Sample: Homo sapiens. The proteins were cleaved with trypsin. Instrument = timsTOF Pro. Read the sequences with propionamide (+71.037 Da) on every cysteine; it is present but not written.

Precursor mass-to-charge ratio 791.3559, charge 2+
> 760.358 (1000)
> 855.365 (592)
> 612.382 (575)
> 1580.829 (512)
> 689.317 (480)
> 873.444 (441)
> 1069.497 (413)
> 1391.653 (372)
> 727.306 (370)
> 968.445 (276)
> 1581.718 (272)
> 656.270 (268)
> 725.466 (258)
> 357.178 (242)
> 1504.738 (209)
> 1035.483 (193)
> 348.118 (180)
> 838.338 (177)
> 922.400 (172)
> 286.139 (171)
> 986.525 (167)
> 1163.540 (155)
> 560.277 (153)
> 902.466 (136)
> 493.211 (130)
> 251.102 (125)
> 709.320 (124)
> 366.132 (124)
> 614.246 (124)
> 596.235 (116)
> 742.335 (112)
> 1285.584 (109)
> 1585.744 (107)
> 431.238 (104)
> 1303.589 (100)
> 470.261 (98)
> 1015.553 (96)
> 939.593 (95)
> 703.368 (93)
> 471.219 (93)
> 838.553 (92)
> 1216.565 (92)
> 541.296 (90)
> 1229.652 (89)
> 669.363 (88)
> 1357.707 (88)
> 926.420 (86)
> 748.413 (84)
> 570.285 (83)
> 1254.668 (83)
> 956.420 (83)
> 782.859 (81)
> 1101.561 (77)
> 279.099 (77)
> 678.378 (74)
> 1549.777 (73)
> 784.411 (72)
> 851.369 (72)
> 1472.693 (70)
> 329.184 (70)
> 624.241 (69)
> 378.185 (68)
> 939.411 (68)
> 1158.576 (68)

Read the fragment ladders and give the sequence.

The precursor has m/z 791.3559 and charge 2+, which gives a neutral mass of 1580.697 Da.

y series, C-terminal end first, starting from the mass of water plus a proton (19.018):
y(n) 378.185: +359.167 = an unread stretch
y(n) 493.211: +115.026 = D
y(n) 656.270: +163.059 = Y
y(n) 727.306: +71.036 = A
y(n) 855.365: +128.059 = Q
y(n) 968.445: +113.080 = L/I
y(n) 1069.497: +101.052 = T
y(n) 1216.565: +147.068 = F
y(n) 1303.589: +87.024 = S
Going from the last y ion to the whole peptide (MH+): 278.12 = perhaps F + M (order unknown)

Beginning at a proton (1.007), read the b ions from the N-terminus:
b2 279.099: +278.092 = perhaps D + Y, or F + M, or M + M(+15.99) (order unknown)
b3 366.132: +87.033 = S
b5 614.246: +248.114 = perhaps F + T (order unknown)
b(n) 926.420: +312.174 = an unread stretch

Reading, N- to C-terminus: [gap 278.092]SFTLQAYD[gap 359.167] (unresolved stretches are given as masses). L stands for leucine or isoleucine, which have the same mass.

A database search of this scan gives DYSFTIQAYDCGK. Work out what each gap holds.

Gap 278.092 -> DY (278.090)
Gap 359.167 -> C(pam)GK (359.163)
The whole peptide comes to 1580.682 Da, against 1580.697 measured.

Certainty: almost certain
What each peak is: a2 at 251.10, b2 at 279.10, b3-H2O at 348.12, b3 at 366.13, y3 at 378.19, y4 at 493.21, b5-H2O at 596.24, b5 at 614.25, y5 at 656.27, b6-H2O at 709.32, y6 at 727.31, y7-NH3 at 838.34, y7 at 855.37, b8 at 926.42, y8 at 968.45, y9 at 1069.50, y10 at 1216.57, y11-H2O at 1285.58, y11 at 1303.59